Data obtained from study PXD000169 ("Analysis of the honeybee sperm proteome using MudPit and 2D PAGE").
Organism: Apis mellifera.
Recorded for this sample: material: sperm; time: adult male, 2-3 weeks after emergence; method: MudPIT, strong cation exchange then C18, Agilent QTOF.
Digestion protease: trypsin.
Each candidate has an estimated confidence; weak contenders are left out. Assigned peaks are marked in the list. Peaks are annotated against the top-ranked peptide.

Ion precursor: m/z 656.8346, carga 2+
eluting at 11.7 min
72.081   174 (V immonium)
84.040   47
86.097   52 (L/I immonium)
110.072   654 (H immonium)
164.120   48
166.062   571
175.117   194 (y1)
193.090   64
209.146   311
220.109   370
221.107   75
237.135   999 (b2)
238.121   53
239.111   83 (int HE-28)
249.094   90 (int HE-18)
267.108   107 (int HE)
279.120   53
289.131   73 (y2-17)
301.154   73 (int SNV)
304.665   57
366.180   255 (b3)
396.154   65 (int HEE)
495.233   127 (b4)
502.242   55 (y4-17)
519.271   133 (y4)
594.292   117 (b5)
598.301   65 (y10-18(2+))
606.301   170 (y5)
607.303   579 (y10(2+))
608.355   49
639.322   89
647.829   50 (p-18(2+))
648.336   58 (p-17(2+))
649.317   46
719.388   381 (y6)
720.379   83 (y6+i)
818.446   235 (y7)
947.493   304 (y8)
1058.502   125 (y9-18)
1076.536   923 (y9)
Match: VHEEVLSNVMR
P(correct): 0.99
Chemical formula: C55H93N17O18S | Mass error: -4.5 ppm | Matched intensity: 77% | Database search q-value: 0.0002 | Measured neutral mass: 1311.655 Da | Cleavage: one end was not made by the enzyme | Residues the ladder does not order: N8-M10